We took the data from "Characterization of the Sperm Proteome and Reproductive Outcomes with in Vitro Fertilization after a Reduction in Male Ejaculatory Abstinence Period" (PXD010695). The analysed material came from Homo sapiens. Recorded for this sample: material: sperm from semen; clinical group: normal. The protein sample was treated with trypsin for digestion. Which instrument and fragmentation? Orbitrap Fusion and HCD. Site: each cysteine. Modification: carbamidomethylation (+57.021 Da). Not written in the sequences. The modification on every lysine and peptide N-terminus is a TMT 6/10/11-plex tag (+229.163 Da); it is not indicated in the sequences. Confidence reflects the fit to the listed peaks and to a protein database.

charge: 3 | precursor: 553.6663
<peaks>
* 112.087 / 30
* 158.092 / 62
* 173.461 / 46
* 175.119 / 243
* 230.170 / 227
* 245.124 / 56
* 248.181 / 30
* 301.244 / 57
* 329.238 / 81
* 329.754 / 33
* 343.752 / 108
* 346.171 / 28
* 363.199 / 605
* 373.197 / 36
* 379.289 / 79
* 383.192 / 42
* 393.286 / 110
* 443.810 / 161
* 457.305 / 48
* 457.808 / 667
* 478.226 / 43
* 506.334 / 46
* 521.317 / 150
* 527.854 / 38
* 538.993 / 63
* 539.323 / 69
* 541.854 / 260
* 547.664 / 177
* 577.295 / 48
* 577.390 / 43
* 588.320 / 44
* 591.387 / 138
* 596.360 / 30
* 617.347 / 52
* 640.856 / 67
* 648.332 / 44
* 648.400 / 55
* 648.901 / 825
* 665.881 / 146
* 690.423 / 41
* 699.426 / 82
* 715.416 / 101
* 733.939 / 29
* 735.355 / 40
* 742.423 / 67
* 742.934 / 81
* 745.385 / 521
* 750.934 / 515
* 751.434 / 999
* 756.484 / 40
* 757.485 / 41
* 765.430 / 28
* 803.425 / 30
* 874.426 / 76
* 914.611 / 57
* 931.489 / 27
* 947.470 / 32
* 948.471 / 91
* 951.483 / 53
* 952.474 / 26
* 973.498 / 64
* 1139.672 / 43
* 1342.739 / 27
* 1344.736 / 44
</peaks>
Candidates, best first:
* VKVEPAVDTSR (0.99)
Formula: C67[13C]8H129N17[15N]2O22
Calculated mass: 1657.9769 Da
Bonds covered: 10 of 10
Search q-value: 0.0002
Species: Homo sapiens
Measured neutral mass: 1657.977 Da
Labelled peaks:
175.119,y1
363.199,y3
478.226,y4
577.295,y5
648.332,y6
745.385,y7
373.197,y7++
874.426,y8
973.498,y9
665.881,y10++
329.238,b1
343.752,b2++
393.286,b3++
914.611,b4
457.808,b4++
506.334,b5++
541.854,b6++
591.387,b7++
648.901,b8++
699.426,b9++
742.934,b10++
158.092,y1-NH3
245.124,y2-NH3
346.171,y3-NH3
690.423,b9-H2O++
733.939,b10-H2O++
301.244,a1
547.664,parent-H2O+++
383.192,int PAVD
112.087,Imm-R-NH3
230.170,intact tag